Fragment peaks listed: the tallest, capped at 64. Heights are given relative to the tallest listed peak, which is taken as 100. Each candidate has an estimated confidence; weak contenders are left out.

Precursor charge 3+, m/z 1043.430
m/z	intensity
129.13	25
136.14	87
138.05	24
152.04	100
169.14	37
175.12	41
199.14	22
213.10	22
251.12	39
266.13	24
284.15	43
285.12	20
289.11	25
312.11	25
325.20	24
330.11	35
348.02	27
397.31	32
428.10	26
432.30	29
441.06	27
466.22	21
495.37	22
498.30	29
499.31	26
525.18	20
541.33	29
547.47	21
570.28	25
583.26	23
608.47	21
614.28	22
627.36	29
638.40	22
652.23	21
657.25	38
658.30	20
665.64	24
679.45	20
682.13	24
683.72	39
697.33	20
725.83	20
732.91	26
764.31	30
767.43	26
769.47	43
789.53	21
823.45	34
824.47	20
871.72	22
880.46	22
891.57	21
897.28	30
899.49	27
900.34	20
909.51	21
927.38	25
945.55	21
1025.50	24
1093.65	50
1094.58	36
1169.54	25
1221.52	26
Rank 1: TPEEHGLYDGS(+79.97)TDEES(+79.97)GAPVQAAETLHK
How sure: speculative, 30%
Other possibilities: TPEEHGLYDGST(+79.97)DEES(+79.97)GAPVQAAETLHK, speculative, 30%; TPEEHGLYDGS(+79.97)T(+79.97)DEESGAPVQAAETLHK, speculative, 20%
These differ only in where the modification sits.
Fragment annotation, taking the likeliest candidate: y1-H2O = 129.13 | imm(Y) = 136.14 | b2 = 199.14 | y2-H2O = 266.13 | y2 = 284.15 | y3 = 397.31 | y4 = 498.30 | y10++ = 547.47 | y5 = 627.36 | b7 = 764.31 | y7 = 769.47 | y8-NH3 = 880.46 | y24+++ = 891.57 | b8-H2O = 909.51 | b8 = 927.38 | b16-H2O++ = 945.55 | y10 = 1093.65 | y10 iso1 = 1094.58 | y12 = 1221.52

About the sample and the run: The sample was obtained from Mus musculus. The experiment used Orbitrap Fusion Lumos as its mass spectrometer. Fragment masses are of low resolution, good to about 0.5 m/z.